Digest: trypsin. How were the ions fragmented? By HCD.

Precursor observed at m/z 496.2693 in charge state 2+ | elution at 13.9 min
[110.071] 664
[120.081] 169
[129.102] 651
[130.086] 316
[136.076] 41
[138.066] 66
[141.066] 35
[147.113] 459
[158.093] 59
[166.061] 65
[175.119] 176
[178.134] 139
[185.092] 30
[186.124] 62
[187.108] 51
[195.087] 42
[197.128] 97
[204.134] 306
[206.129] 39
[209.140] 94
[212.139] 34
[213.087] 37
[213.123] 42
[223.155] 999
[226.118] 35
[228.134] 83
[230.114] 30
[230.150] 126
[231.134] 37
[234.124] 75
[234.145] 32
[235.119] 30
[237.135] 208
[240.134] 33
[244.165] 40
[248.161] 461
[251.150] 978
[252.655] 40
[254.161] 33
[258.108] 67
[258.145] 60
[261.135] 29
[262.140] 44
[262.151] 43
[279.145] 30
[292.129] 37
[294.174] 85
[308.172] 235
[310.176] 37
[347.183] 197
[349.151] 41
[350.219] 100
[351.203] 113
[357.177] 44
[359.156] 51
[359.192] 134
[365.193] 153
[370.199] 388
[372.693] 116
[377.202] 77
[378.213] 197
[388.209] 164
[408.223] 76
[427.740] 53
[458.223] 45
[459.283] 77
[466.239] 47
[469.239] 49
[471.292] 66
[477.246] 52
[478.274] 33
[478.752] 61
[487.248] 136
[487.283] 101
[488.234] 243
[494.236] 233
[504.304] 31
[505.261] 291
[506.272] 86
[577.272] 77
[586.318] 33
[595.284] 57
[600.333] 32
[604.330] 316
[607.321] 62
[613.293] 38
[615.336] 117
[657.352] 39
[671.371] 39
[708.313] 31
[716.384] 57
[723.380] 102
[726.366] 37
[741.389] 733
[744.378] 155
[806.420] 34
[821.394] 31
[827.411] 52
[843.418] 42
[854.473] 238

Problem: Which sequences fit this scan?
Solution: HLHVQETK [99%]

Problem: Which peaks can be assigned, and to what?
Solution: 110.071: imm H, 129.102: y_1-H2O, 130.086: y_1-NH3, 147.113: y_1, 209.140: int. HV-CO, 223.155: a_2, 228.134: int. VQ, 230.114: int. QE-CO, 230.150: y_2-H2O, 231.134: y_2-NH3, 237.135: int. HV, 248.161: y_2, 251.150: b_2, 258.108: int. QE, 308.172: b_5++, 350.219: int. LHV, 357.177: int. VQE, 359.156: int. QET, 359.192: y_3-H2O, 365.193: int. HVQ, 370.199: b_3-H2O, 372.693: b_6++, 377.202: y_3, 388.209: b_3, 427.740: y_7++, 458.223: int. VQET, 478.274: int. LHVQ, 487.248: y_4-H2O, 488.234: y_4-NH3, 494.236: int. HVQE, 505.261: y_4, 586.318: y_5-H2O, 604.330: y_5, 615.336: b_5, 716.384: a_6, 723.380: y_6-H2O, 726.366: b_6-H2O, 741.389: y_6, 744.378: b_6, 827.411: b_7-H2O, 854.473: y_7

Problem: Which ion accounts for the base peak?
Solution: The signal at m/z 223.155 corresponds to a_2, namely the first 2 residues (HL), charge 1+, minus CO.